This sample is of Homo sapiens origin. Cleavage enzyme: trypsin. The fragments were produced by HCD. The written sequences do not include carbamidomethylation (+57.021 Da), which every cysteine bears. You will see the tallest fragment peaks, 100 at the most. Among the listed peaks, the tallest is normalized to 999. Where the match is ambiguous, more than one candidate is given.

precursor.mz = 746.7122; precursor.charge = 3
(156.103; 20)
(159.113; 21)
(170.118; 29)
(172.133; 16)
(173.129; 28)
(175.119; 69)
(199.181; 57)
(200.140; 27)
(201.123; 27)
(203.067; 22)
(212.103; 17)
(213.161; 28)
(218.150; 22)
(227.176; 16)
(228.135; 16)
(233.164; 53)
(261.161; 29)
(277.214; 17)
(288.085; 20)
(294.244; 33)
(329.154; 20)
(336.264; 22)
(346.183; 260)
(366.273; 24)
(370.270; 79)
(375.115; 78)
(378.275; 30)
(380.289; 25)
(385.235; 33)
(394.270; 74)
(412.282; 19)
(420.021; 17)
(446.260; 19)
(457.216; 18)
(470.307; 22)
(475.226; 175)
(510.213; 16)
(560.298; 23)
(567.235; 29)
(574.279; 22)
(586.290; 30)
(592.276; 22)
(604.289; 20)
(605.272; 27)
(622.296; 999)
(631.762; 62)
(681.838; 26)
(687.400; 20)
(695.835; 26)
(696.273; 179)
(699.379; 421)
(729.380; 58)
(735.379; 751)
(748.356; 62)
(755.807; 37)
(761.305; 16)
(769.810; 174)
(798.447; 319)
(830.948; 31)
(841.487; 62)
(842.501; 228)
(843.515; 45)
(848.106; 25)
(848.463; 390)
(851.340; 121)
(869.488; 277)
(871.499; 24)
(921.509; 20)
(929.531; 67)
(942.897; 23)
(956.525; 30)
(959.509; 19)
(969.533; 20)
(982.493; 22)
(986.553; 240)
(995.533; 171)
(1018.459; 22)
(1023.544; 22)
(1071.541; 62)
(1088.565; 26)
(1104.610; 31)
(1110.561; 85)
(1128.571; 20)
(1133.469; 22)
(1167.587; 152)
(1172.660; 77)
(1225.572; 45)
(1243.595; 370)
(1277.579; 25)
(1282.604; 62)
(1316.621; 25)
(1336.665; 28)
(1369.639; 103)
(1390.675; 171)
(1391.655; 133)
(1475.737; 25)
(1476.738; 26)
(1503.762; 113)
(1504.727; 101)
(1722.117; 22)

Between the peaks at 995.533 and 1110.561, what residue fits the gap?
For a gap of 115.028, the match is aspartate (D), with residue mass 115.027.

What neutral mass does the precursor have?
It comes to 2237.115 Da, via (m/z − 1.00728) × 3.

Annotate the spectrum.
173.129 is int(SL-CO), 175.119 is y1, 199.181 is int(LI-CO), 201.123 is int(SL), 203.067 is int(SD), 227.176 is int(LI), 233.164 is int(FL-CO), 261.161 is int(FL), 288.085 is int(DGD), 329.154 is y3-NH3, 346.183 is y3, 375.115 is int(SDGD), 457.216 is y4-H2O, 470.307 is b4, 475.226 is y4, 604.289 is y5-H2O, 605.272 is y5-NH3, 622.296 is y5, 695.835 is b14^2, 699.379 is b7, 735.379 is y6, 798.447 is b8, 841.487 is a9, 848.463 is y7, 869.488 is b9, 956.525 is b10, 995.533 is y8, 1071.541 is b11, 1110.561 is y9, 1128.571 is b12, 1167.587 is y10, 1225.572 is b13-H2O, 1243.595 is b13, 1282.604 is y11, 1369.639 is y12, 1390.675 is b14

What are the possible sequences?
1) IRSLGGDVASDGDFLIFEGNR, 99%
Another precursor seems to contribute: NINDHHSEADEEFYLSVGSPSVLLDAK [z=4] - 218.150 is y2, 228.135 is b2, 446.260 is y4, 842.501 is y8, 929.531 is y9, 986.553 is y10, 1133.469 is b10, 1172.660 is y12